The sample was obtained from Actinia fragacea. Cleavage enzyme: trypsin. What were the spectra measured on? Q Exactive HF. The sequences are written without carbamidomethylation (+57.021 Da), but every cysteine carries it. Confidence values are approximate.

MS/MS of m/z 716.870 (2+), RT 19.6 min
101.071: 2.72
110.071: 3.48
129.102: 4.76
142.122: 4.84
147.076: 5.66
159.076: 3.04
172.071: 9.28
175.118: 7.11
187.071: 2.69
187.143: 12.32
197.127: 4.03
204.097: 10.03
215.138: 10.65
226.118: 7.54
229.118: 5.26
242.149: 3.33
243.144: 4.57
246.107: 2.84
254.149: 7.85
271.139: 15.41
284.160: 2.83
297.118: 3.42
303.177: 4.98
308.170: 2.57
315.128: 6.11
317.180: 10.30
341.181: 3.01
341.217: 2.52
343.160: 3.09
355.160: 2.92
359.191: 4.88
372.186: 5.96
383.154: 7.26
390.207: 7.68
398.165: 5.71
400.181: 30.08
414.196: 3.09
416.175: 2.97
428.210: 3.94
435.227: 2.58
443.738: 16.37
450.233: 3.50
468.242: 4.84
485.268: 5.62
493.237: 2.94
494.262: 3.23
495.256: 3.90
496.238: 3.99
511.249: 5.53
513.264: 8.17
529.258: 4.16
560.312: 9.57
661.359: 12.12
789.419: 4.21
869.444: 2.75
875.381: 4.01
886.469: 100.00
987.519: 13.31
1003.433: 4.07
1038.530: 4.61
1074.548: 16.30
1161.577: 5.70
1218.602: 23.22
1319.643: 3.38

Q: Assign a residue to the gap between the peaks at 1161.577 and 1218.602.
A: A residue mass of 57.021, that of glycine (G), matches the observed gap of 57.025.

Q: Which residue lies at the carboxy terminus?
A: R, arginine.

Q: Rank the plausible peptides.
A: LTGSSTPQTGLSQR
Estimated probability: 0.99
Other contenders: nothing close

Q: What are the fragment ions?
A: imm. Q 101.07; TG internal 159.08; y_1 175.12; a_2 187.14; b_2-18 197.13; b_2 215.14; PQ internal 226.12; TGS internal 246.11; b_3-18 254.15; y_2 303.18; b_4-18 341.18; b_4 359.19; y_3 390.21; STPQ internal 414.20; b_5-18 428.21; y_8-17^2 435.23; y_8^2 443.74; y_9^2 494.26; b_6-18 529.26; y_5 560.31; y_6 661.36; y_7 789.42; y_8-17 869.44; y_8 886.47; y_9 987.52; y_10 1074.55; y_11 1161.58; y_12 1218.60; y_13 1319.64

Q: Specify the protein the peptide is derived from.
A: Dynactin subunit 2-B-like (LOC116301145, A0A6P8IH23, Actinia tenebrosa), residues 164 to 177.